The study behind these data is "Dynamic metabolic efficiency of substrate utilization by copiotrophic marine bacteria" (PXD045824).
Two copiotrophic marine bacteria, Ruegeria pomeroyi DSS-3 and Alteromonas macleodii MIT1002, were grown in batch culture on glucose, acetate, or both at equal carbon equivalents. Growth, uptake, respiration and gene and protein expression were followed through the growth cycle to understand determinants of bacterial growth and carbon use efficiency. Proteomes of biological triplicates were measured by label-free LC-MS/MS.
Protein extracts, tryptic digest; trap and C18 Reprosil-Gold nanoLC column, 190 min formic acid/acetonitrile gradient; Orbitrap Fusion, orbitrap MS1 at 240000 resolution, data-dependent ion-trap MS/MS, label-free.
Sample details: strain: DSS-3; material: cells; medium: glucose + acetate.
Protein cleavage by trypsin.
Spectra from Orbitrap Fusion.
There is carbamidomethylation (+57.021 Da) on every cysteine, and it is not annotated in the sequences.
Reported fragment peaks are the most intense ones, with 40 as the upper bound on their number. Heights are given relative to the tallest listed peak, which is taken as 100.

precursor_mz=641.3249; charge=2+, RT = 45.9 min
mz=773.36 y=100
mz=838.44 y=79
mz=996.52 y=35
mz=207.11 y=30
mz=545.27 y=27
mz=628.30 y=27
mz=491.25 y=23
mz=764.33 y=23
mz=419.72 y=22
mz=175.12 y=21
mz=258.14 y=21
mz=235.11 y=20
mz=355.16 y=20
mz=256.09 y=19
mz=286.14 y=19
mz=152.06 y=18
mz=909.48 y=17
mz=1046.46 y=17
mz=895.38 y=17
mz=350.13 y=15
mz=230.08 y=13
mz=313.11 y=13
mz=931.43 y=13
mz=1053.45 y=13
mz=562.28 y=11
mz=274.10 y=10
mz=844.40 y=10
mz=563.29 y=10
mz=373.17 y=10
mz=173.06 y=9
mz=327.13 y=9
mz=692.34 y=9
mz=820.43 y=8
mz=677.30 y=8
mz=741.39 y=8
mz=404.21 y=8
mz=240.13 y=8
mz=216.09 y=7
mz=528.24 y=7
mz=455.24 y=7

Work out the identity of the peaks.
404.21: y4+
491.25: y5+
628.30: y6+
741.39: y7+
838.44: y8+
419.72: y8++
909.48: y9+
455.24: y9++
996.52: y10+
173.06: b2+
286.14: b3+
373.17: b4+
820.43: y8-H2O+
355.16: b4-H2O+
258.14: a3+
563.29: internal PLHSGA

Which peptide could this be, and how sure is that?
DGLSAPLHSGAEK (secure)
Another precursor seems to contribute: YADSAPMPASDR, 2+, precursor 640.78. Ions: y1+ 175.12, b2+ 235.11, b3+ 350.13, y5+ 545.27, y7+ 773.36, y8+ 844.40, y9+ 931.43, y10+ 1046.46